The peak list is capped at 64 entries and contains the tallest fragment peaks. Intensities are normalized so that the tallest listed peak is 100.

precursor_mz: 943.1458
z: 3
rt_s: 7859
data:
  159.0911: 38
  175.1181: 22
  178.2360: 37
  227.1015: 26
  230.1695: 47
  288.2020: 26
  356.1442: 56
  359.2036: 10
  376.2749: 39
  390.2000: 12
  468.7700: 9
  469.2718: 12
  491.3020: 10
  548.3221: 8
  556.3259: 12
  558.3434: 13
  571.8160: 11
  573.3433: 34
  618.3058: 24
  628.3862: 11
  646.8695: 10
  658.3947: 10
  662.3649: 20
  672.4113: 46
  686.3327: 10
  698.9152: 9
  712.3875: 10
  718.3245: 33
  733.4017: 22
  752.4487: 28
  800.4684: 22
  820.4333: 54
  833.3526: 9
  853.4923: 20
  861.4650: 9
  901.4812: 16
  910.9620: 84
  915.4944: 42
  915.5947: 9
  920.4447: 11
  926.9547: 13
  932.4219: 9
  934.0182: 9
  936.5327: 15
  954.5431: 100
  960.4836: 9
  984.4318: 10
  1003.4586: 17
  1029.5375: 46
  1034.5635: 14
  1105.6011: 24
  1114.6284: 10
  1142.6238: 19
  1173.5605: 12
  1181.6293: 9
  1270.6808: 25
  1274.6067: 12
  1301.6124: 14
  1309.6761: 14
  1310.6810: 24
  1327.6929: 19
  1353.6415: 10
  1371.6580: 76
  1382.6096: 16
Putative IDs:
#1 (tmt)-ETLVQDNIQWPTGLAVDYHNER | 99%
PTMs: a TMT 6/10/11-plex tag on the N-terminus
Monoisotopic mass: 2826.4140 Da
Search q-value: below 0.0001
Protein: EGF-like domain-containing protein (LRP1, A0ABI7YCZ1)
Location: 4037-4058
Order not fixed by the main ion series: E1-L3, G13-L14, Y18-E21
Fragment annotation: 159.0911 -> Imm-W, 175.1181 -> y1, 230.1695 -> tag ion, 573.3433 -> b3, 672.4113 -> b4, 686.3327 -> y12++, 718.3245 -> y5, 800.4684 -> b5, 833.3526 -> y6, 915.4944 -> b6, 932.4219 -> y7, 1003.4586 -> y8, 1029.5375 -> b7, 1114.6284 -> a8, 1142.6238 -> b8, 1173.5605 -> y10, 1270.6808 -> b9, 1274.6067 -> y11, 1353.6415 -> y12-H2O, 1371.6580 -> y12

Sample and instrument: Sample species: Felis catus. Proteolytic enzyme: trypsin. The instrument was Orbitrap Fusion Lumos.